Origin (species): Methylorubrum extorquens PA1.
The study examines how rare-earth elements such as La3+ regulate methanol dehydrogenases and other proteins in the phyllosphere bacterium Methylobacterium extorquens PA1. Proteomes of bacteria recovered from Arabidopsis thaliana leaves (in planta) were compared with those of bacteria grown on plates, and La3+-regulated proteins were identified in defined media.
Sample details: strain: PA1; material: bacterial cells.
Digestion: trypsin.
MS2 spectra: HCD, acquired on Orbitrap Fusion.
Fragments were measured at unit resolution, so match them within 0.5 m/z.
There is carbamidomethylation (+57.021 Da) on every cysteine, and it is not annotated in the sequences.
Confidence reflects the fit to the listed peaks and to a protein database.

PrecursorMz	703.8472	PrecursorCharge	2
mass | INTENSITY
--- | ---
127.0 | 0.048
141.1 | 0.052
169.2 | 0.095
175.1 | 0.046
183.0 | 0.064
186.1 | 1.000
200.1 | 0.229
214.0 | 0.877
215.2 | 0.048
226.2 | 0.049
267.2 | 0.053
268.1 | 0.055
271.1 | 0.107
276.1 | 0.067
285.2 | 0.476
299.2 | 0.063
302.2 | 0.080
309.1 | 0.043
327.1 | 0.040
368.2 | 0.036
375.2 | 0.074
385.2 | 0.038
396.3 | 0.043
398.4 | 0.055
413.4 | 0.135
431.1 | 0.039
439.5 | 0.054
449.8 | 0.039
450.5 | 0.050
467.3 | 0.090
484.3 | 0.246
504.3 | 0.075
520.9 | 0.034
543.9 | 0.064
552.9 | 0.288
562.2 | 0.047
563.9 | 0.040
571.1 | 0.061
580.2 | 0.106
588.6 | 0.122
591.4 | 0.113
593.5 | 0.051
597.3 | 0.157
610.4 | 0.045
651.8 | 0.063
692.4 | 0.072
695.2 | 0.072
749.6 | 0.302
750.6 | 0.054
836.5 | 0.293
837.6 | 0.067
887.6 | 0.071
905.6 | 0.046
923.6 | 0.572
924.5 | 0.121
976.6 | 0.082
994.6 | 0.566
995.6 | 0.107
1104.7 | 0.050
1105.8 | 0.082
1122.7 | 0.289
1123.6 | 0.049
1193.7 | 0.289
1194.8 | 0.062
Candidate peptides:
1) NVAQASSGTSEVTR 99%
Elemental formula: C55H95N19O24 | Backbone bonds with an ion: 11 of 13 | Organism: Methylorubrum extorquens
Interpreted peaks: 175.1 (y1+) | 276.1 (y2+) | 504.3 (y4+) | 591.4 (y5+) | 692.4 (y6+) | 749.6 (y7+) | 836.5 (y8+) | 923.6 (y9+) | 994.6 (y10+) | 1122.7 (y11+) | 1193.7 (y12+) | 597.3 (y12++) | 214.0 (b2+) | 285.2 (b3+) | 413.4 (b4+) | 484.3 (b5+) | 905.6 (y9-H2O+) | 976.6 (y10-H2O+) | 1104.7 (y11-H2O+) | 1105.8 (y11-NH3+) | 552.9 (y11-H2O++) | 588.6 (y12-H2O++) | 267.2 (b3-H2O+) | 268.1 (b3-NH3+) | 396.3 (b4-NH3+) | 467.3 (b5-NH3+) | 186.1 (a2+) | 385.2 (a4+) | 750.6 (y7+ isotope) | 837.6 (y8+ isotope) | 924.5 (y9+ isotope) | 995.6 (y10+ isotope) | 1123.6 (y11+ isotope) | 1194.8 (y12+ isotope)